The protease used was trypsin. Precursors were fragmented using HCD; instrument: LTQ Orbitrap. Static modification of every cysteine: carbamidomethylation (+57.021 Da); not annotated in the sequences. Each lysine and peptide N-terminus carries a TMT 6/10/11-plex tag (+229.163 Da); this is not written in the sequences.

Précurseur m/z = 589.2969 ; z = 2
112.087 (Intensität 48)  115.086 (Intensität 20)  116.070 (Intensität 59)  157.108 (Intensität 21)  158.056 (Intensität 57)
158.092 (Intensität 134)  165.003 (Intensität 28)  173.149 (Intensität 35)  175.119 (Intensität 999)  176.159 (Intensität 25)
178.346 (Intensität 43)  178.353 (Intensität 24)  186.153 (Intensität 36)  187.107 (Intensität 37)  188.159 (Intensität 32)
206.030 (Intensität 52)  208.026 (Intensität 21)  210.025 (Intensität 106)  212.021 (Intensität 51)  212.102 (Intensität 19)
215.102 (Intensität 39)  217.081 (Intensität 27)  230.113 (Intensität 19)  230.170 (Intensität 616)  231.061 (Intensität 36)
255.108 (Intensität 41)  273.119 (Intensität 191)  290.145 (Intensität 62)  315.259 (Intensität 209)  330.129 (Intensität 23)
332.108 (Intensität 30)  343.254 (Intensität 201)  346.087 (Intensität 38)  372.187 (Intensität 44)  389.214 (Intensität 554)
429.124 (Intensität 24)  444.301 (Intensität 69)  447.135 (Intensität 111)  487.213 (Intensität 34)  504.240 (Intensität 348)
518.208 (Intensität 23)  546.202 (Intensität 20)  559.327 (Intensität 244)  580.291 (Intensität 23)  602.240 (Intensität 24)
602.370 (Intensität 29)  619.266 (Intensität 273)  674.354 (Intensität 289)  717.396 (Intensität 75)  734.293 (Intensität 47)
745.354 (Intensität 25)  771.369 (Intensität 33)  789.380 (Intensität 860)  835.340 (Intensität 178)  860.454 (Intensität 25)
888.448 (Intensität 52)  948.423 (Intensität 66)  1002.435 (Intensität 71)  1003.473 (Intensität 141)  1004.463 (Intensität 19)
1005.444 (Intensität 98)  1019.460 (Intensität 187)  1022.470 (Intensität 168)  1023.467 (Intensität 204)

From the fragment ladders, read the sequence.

Precursor m/z = 589.2969, charge = 2+, neutral mass = 1176.579 Da.

From the C-terminus, the y series, with water plus one proton (19.018) as its origin:
y1 175.119: +156.101 = R
y2 290.145: +115.026 = D
y3 389.214: +99.069 = V
y4 504.240: +115.026 = D
y5 619.266: +115.026 = D
y6 734.293: +115.027 = D
y7 835.340: +101.047 = T
How far from the last y ion to MH+? 342.25 = L/I with the terminal +229.16

Reading the b ions from the N-terminus, with a proton (1.007) as the start:
b1 343.254: +342.247 = L/I with the terminal +229.16
b2 444.301: +101.047 = T
b3 559.327: +115.026 = D
b4 674.354: +115.027 = D
b5 789.380: +115.026 = D
b6 888.448: +99.068 = V
b7 1003.473: +115.025 = D
Step from the last b ion to MH+ less water: 156.10 = R

The assignment is ITDDDVDR, and calculation gives its mass as 1176.583 Da. The masses do not tell L from I, so that choice is not read from the ladders.

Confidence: 0.99
Fragment assignments: 112.087 imm(R-NH3); 157.108 y1-H2O; 158.092 y1-NH3; 175.119 y1; 187.107 int. DV-CO; 215.102 int. DV; 217.081 int. TD; 230.170 whole tag; 231.061 int. DD; 273.119 y2-NH3; 290.145 y2; 315.259 a1; 330.129 int. DDV; 332.108 int. TDD; 343.254 b1; 346.087 int. DDD; 372.187 y3-NH3; 389.214 y3; 444.301 b2; 447.135 int. TDDD; 487.213 y4-NH3; 504.240 y4; 559.327 b3; 580.291 prec-H2O 2+; 602.240 y5-NH3; 619.266 y5; 674.354 b4; 734.293 y6; 771.369 b5-H2O; 789.380 b5; 835.340 y7; 860.454 a6; 888.448 b6; 1003.473 b7